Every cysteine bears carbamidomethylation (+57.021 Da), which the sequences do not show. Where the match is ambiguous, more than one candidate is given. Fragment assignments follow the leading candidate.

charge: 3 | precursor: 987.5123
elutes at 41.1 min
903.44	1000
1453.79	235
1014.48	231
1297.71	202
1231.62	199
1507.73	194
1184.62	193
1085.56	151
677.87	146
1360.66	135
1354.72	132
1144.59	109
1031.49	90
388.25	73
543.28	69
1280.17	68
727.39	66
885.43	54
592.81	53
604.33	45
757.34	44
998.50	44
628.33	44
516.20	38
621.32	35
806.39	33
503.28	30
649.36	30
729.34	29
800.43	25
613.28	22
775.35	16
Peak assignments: 388.25 is y4 | 503.28 is y5 | 543.28 is b10 2+ | 592.81 is b11 2+ | 604.33 is y6 | 613.28 is internal-PETGEV | 649.36 is b12 2+ | 677.87 is b13 2+ | 727.39 is b14 2+ | 806.39 is y8 | 885.43 is y9-H2O | 903.44 is y9 | 1014.48 is y10-NH3 | 1031.49 is y10 | 1085.56 is b10 | 1144.59 is y11 | 1184.62 is b11 | 1231.62 is y12 | 1297.71 is b12 | 1354.72 is b13 | 1360.66 is y13 | 1453.79 is b14 | 1507.73 is y14
Best hit: VTK(fo)SKPETGEVIGVFESLQPSDTDLGAK
Posterior probability: 40%
Lower-ranked matches: VTKSK(fo)PETGEVIGVFESLQPSDTDLGAK (35%); (fo)-VTKSKPETGEVIGVFESLQPSDTDLGAK (10%)
The site of the modification is ambiguous.
Protein's organism: Arabidopsis thaliana

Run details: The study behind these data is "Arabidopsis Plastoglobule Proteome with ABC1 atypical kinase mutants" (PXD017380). The specimen is from Arabidopsis thaliana. The proteins were cleaved with trypsin. These spectra were measured on Q Exactive.